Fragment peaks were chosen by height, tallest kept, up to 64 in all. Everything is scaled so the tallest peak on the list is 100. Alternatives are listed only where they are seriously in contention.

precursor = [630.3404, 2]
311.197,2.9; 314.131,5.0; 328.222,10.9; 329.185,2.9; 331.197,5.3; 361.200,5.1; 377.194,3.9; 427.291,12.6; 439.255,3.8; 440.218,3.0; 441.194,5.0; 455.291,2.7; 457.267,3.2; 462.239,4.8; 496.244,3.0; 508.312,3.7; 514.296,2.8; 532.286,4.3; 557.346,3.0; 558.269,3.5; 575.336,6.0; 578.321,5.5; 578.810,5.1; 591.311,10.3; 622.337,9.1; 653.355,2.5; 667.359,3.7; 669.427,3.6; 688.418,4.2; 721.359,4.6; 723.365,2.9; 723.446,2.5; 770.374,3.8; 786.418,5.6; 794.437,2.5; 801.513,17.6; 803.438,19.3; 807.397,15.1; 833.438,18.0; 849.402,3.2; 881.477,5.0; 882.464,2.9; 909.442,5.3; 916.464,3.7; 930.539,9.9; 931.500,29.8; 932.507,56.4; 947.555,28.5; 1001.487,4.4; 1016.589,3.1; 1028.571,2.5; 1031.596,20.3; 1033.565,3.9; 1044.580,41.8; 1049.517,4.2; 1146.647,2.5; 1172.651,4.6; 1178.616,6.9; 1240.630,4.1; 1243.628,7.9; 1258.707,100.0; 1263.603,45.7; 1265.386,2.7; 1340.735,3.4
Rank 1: SQIQK(+86.04)DLWR
ID confidence: 0.90
Modifications: hydroxyisobutyrylation on K5
Formula: C56H90N16O17
Intensity explained: 20%
Protein match: Pleckstrin homology domain-containing family A member 7 (Plekha7, Q3UIL6)
Position in protein: 803-811
Taxon: Mus musculus
Residues the ladder does not order: K5-L7, W8-R9
Assignments:
311.197,2.9 <?>; 314.131,5.0 <?>; 328.222,10.9 <?>; 329.185,2.9 <b3>; 331.197,5.3 <?>; 361.200,5.1 <y2>; 377.194,3.9 <?>; 427.291,12.6 <?>; 439.255,3.8 <?>; 440.218,3.0 <b4-NH3>; 441.194,5.0 <?>; 455.291,2.7 <?>; 457.267,3.2 <?>; 462.239,4.8 <?>; 496.244,3.0 <?>; 508.312,3.7 <?>; 514.296,2.8 <?>; 532.286,4.3 <?>; 557.346,3.0 <?>; 558.269,3.5 <?>; 575.336,6.0 <?>; 578.321,5.5 <y8-NH3 2+>; 578.810,5.1 <?>; 591.311,10.3 <?>; 622.337,9.1 <?>; 653.355,2.5 <b5-H2O>; 667.359,3.7 <?>; 669.427,3.6 <?>; 688.418,4.2 <?>; 721.359,4.6 <?>; 723.365,2.9 <?>; 723.446,2.5 <?>; 770.374,3.8 <?>; 786.418,5.6 <y5-NH3>; 794.437,2.5 <?>; 801.513,17.6 <?>; 803.438,19.3 <y5>; 807.397,15.1 <?>; 833.438,18.0 <?>; 849.402,3.2 <?>; 881.477,5.0 <b7-H2O>; 882.464,2.9 <b7-NH3>; 909.442,5.3 <?>; 916.464,3.7 <?>; 930.539,9.9 <?>; 931.500,29.8 <y6>; 932.507,56.4 <?>; 947.555,28.5 <?>; 1001.487,4.4 <?>; 1016.589,3.1 <?>; 1028.571,2.5 <?>; 1031.596,20.3 <?>; 1033.565,3.9 <?>; 1044.580,41.8 <y7>; 1049.517,4.2 <?>; 1146.647,2.5 <?>; 1172.651,4.6 <y8>; 1178.616,6.9 <?>; 1240.630,4.1 <?>; 1243.628,7.9 <?>; 1258.707,100.0 <?>; 1263.603,45.7 <?>; 1265.386,2.7 <?>; 1340.735,3.4 <?>

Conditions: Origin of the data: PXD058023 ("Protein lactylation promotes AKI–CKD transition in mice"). The sample derives from Mus musculus. Experimental condition: material: kidney. Enzyme: trypsin. Tandem mass spectra were obtained on timsTOF Pro. Where isotope peaks gave a fragment's charge, it was converted to its singly charged m/z.